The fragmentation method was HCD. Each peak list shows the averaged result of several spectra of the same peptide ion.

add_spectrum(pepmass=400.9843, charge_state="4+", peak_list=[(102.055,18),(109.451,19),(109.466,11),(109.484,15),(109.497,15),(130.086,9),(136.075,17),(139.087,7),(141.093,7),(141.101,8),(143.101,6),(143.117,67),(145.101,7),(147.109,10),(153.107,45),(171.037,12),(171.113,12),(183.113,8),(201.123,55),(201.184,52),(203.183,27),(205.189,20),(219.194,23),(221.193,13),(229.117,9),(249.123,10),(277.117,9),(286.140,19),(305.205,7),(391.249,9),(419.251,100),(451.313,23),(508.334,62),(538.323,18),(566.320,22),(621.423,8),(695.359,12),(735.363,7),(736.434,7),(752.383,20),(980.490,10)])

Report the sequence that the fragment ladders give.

Charge 4+ and m/z 400.9843 put the neutral mass of the precursor at 1599.908 Da.

From a start of water plus a proton (19.018), the y ions read from the C-terminal end:
y1 451.313: +432.295 = K(+304.21)
y2 508.334: +57.021 = G
y3 621.423: +113.089 = L/I
Subtract the last y ion from the whole peptide (MH+): 979.49 = residues left unassigned

b series, read from the N-terminus, beginning at a proton (1.007):
b1 419.251: +418.244 = N with the terminal +304.21
b2 566.320: +147.069 = F
b3 695.359: +129.039 = E
b4 752.383: +57.024 = G
b6 980.490: +228.107 = tentatively D + L/I, or E + V, or M + P, order unknown
From the last b ion to the whole peptide (MH+ - H2O): 602.41 = residues left unassigned

These steps get as far as (+304.21)-NFEG[228.107 Da]LGK(+304.21), leaving the gaps open. Read L as L or I.

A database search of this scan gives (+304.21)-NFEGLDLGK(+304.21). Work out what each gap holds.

The gap of 228.107 is LD, calculated 228.111.
The peptide's calculated mass is 1599.908 Da.

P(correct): 0.99
What each peak is: 451.313 = y1, 508.334 = y2, 621.423 = y3, 419.251 = b1, 566.320 = b2, 695.359 = b3, 752.383 = b4, 980.490 = b6, 538.323 = a2, 286.140 = internal GLD, 102.055 = immonium E, 305.205 = cleaved tag